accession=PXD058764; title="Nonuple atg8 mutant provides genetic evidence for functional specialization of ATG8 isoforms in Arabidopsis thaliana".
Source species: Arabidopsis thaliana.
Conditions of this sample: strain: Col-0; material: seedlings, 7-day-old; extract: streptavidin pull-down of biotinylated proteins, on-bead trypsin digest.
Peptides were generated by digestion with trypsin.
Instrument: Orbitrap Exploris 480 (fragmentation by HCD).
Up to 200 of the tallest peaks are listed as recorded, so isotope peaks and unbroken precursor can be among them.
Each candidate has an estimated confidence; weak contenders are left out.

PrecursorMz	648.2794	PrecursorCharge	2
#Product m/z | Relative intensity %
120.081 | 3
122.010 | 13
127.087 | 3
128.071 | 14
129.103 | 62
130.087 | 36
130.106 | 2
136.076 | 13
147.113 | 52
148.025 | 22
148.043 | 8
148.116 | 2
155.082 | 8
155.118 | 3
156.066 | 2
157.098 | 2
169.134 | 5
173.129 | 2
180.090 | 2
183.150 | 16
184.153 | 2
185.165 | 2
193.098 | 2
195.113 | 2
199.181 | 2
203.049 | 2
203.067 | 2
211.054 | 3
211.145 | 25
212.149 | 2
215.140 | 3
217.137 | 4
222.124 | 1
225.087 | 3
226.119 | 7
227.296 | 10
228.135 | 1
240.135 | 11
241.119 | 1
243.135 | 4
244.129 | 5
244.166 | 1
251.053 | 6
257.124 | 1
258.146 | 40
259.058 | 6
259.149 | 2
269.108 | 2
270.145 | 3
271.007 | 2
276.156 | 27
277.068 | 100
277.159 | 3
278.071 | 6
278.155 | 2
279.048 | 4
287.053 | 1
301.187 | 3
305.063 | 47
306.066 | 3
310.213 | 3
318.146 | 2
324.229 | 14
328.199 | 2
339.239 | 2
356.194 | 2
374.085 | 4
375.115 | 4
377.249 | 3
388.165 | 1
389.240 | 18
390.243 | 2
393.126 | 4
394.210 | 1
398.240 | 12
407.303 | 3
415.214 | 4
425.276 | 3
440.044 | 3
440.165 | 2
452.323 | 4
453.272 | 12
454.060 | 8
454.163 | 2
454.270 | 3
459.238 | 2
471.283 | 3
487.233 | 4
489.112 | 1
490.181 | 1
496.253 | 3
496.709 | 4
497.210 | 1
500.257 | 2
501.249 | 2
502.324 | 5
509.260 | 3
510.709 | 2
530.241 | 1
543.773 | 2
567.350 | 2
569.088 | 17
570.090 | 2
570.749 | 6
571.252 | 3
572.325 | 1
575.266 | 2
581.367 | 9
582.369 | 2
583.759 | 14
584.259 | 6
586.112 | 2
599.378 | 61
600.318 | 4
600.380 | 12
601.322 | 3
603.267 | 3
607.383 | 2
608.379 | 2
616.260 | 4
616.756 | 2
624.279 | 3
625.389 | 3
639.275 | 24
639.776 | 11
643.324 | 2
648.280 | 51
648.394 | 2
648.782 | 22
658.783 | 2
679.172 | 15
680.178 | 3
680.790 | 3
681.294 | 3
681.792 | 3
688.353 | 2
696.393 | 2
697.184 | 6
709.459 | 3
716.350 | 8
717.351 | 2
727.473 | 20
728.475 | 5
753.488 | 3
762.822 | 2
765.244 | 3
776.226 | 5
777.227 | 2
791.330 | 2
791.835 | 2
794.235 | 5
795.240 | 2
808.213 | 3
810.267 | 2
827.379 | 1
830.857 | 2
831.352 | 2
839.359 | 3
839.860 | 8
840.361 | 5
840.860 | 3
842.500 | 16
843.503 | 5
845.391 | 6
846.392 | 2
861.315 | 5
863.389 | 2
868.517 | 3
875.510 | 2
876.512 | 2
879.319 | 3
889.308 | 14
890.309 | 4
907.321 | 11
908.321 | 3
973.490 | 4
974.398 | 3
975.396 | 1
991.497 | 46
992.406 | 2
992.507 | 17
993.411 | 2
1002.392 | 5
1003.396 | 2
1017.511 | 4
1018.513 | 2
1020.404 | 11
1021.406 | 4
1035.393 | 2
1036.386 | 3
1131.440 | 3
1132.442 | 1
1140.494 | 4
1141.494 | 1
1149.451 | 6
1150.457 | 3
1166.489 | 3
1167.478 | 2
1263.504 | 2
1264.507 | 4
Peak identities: {"147.113": "y1 +K", "276.156": "y2 +E", "389.240": "y3 +L", "502.324": "y4 +L", "599.378": "y5 +P", "727.473": "y6 +K", "842.500": "y7 +D", "991.497": "y8 +C(mmts)", "496.253": "y8 2+", "1140.494": "y9 +C(mmts)", "570.749": "y9 2+", "156.066": "b1 +(+26)-E", "305.063": "b2 +C(mmts)", "454.060": "b3 +C(mmts)", "569.088": "b4 +D", "697.184": "b5 +K", "794.235": "b6 +P", "907.321": "b7 +L", "454.163": "b7 2+", "1020.404": "b8 +L", "510.709": "b8 2+", "1149.451": "b9 +E", "129.103": "y1-H2O", "130.087": "y1-NH3", "258.146": "y2-H2O", "581.367": "y5-H2O", "709.459": "y6-H2O", "973.490": "y8-H2O", "287.053": "b2-H2O", "679.172": "b5-H2O", "776.226": "b6-H2O", "889.308": "b7-H2O", "1002.392": "b8-H2O", "1131.440": "b9-H2O", "128.071": "a1", "277.068": "a2", "879.319": "a7", "992.406": "a8", "639.275": "prec-H2O 2+", "648.280": "prec 2+", "183.150": "int(PL-CO)", "211.145": "int(PL)", "215.140": "int(LE-CO)", "243.135": "int(LE)", "244.129": "int(DK)", "324.229": "int(PLL)", "339.239": "int(KPL)", "393.126": "int(C(mmts)DK)", "452.323": "int(KPLL)", "453.272": "int(PLLE)", "454.270": "int(DKPL)", "490.181": "int(C(mmts)DKP)", "130.106": "y1-H2O isotope", "148.116": "y1 isotope", "184.153": "int(PL-CO) isotope", "212.149": "int(PL) isotope", "259.149": "y2-H2O isotope", "277.159": "y2 isotope", "278.071": "a2 isotope", "306.066": "b2 isotope", "390.243": "y3 isotope", "570.090": "b4 isotope", "571.252": "y9 2+ isotope", "582.369": "y5-H2O isotope", "600.380": "y5 isotope", "639.776": "prec-H2O 2+ isotope", "648.782": "prec 2+ isotope", "680.178": "b5-H2O isotope", "728.475": "y6 isotope", "777.227": "b6-H2O isotope", "795.240": "b6 isotope", "843.503": "y7 isotope", "890.309": "b7-H2O isotope", "908.321": "b7 isotope", "992.507": "y8 isotope", "993.411": "a8 isotope", "1003.396": "b8-H2O isotope", "1021.406": "b8 isotope", "1132.442": "b9-H2O isotope", "1141.494": "y9 isotope", "1150.457": "b9 isotope"}
Call: (+26)-EC(mmts)C(mmts)DKPLLEK
How sure: fairly confident, 90%
Mods: an acetaldehyde adduct on the N-terminus, methylthio (MMTS) blocking on C2 and methylthio (MMTS) blocking on C3 | Calculated monoisotopic mass: 1294.5430 Da | Matched intensity: 71% | Taxon: Bos taurus | Stretches of unproven order: none